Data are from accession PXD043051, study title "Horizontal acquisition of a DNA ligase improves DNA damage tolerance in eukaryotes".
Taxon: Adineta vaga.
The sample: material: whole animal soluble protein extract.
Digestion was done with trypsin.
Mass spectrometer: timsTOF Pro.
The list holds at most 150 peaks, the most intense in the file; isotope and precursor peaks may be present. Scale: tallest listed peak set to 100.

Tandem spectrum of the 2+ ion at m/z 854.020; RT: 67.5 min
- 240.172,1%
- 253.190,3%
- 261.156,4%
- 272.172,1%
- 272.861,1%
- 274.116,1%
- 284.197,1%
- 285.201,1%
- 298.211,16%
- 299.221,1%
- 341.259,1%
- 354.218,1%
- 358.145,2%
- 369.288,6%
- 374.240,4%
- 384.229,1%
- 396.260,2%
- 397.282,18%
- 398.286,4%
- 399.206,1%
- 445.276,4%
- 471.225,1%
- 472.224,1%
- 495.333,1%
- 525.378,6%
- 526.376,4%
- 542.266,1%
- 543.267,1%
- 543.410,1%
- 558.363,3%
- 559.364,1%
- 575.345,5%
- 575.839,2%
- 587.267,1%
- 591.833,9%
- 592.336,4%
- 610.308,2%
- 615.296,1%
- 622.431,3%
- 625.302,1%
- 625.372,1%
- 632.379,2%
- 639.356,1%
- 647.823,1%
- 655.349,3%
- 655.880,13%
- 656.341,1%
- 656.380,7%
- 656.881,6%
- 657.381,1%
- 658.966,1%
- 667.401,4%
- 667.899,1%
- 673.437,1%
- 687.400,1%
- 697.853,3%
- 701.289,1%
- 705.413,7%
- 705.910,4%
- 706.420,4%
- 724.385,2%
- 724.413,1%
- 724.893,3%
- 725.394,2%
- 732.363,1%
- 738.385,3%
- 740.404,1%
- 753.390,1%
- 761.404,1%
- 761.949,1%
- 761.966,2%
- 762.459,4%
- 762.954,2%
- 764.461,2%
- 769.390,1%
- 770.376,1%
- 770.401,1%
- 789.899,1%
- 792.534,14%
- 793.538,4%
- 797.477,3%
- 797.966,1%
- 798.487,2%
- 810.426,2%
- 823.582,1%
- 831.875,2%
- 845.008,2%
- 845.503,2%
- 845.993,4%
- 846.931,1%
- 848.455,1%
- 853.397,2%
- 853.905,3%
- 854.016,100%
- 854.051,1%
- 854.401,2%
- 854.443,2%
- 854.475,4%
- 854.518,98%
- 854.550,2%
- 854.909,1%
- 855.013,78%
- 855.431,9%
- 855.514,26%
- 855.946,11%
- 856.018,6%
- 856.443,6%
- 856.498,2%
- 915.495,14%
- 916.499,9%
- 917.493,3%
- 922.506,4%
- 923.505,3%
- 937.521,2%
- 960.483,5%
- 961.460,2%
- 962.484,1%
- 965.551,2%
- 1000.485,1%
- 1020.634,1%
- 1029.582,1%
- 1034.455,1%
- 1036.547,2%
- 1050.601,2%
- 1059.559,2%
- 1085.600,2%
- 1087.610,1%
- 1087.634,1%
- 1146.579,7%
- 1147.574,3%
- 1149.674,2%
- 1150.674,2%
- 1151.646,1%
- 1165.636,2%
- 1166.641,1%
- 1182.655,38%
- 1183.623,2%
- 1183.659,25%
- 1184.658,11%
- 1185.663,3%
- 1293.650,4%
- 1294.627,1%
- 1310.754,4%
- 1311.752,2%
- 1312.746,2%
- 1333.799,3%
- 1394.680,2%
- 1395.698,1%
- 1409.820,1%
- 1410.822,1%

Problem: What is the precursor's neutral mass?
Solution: That works out to 1706.025 Da: (m/z − 1.00728) × 2.

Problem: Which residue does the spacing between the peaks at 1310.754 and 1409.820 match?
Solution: Difference 99.066, in line with valine (V) (residue mass 99.068).

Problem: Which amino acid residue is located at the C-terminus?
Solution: Lysine, K.

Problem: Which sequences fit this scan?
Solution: IAIVKPGIPMEIALNK
Posterior probability: 99%

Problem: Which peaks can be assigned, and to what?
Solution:
ion	m/z
parent^2	854.016
y(11)	1182.655
y(11) iso1	1183.659
b(4)	397.282
b(3)	298.211
b(8)	792.534
y(8)	915.495
y(12)^2	655.880
y(11) iso2	1184.658
y(8) iso1	916.499
y(11)^2	591.833
y(12)^2 iso1	656.380
y(13)^2	705.413
y(12)^2 iso2	656.881
b(5)	525.378
a(4)	369.288
b(11)^2	575.345
y(4)	445.276
y(12)	1310.754
b(13)^2	667.401
y(2)	261.156
y(13)^2 iso1	705.910
y(3)	374.240
y(11)^2 iso1	592.336
b(8) iso1	793.538
b(4) iso1	398.286
b(5) iso1	526.376
y(11) iso3	1185.663
b(13)	1333.799
y(15)^2	797.477
b(6)	622.431
y(5)	558.363
PMEIAL internal	655.349
y(12) iso1	1311.752
y(10)	1085.600
KPGI internal	396.260
b(11) iso1	1150.674
b(11)	1149.674
parent-H2O^2	845.008
y(11)-NH3	1165.636
parent-H2O^2 iso1	845.503
PME internal	358.145
y(12) iso2	1312.746
GIPM internal	399.206
y(5) iso1	559.364
y(6)	687.400
b(13)^2 iso1	667.899
y(14)^2	761.949
PGIPME internal	625.302
AIV internal	284.197
PMEIA internal	542.266
b(10)	1020.634
IPME internal	471.225
y(13) iso1	1410.822
y(13)	1409.820
y(11)-NH3 iso1	1166.641
y(12)^2 iso3	657.381

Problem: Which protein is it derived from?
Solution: Hypoxia up-regulated protein 1 (EDS130_LOCUS453, A0A813Z5M2, Adineta ricciae), residues 39 to 54; it is shared, with other genes numbering 7.